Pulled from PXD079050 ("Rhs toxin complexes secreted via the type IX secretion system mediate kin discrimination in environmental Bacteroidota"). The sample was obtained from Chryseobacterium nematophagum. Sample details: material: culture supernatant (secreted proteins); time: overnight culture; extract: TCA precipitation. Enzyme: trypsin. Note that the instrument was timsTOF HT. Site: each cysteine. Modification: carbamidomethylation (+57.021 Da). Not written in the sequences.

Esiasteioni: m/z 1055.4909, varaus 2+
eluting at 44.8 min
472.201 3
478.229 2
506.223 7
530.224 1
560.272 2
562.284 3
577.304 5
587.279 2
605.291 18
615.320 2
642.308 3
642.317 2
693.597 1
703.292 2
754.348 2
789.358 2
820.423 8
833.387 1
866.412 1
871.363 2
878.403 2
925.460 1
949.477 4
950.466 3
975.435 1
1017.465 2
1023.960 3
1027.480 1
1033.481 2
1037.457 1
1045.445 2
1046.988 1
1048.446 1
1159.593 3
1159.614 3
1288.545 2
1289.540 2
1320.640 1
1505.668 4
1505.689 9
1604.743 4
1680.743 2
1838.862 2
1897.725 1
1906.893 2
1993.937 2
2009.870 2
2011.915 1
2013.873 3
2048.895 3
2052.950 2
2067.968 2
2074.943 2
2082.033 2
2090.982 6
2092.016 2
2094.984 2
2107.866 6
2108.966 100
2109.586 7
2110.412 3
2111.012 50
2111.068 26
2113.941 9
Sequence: N[+0.9840]GVAYVPDM[+15.9949]DLDQITAENK, 0.55; else anything else, 0.45
Peak annotations:
472.201 3 unknown
478.229 2 a5
506.223 7 b5
530.224 1 unknown
560.272 2 unknown
562.284 3 y5
577.304 5 unknown
587.279 2 b6-H2O
605.291 18 b6
615.320 2 unknown
642.308 3 unknown
642.317 2 unknown
693.597 1 unknown
703.292 2 unknown
754.348 2 unknown
789.358 2 unknown
820.423 8 unknown
833.387 1 unknown
866.412 1 unknown
871.363 2 unknown
878.403 2 unknown
925.460 1 unknown
949.477 4 unknown
950.466 3 unknown
975.435 1 unknown
1017.465 2 unknown
1023.960 3 unknown
1027.480 1 unknown
1033.481 2 unknown
1037.457 1 unknown
1045.445 2 unknown
1046.988 1 prec-NH3^2+
1048.446 1 unknown
1159.593 3 unknown
1159.614 3 unknown
1288.545 2 unknown
1289.540 2 b12-H2O
1320.640 1 unknown
1505.668 4 unknown
1505.689 9 y13
1604.743 4 y14
1680.743 2 unknown
1838.862 2 y16
1897.725 1 unknown
1906.893 2 unknown
1993.937 2 unknown
2009.870 2 unknown
2011.915 1 unknown
2013.873 3 unknown
2048.895 3 unknown
2052.950 2 unknown
2067.968 2 unknown
2074.943 2 unknown
2082.033 2 unknown
2090.982 6 unknown
2092.016 2 unknown
2094.984 2 unknown
2107.866 6 unknown
2108.966 100 unknown
2109.586 7 unknown
2110.412 3 unknown
2111.012 50 unknown
2111.068 26 unknown
2113.941 9 unknown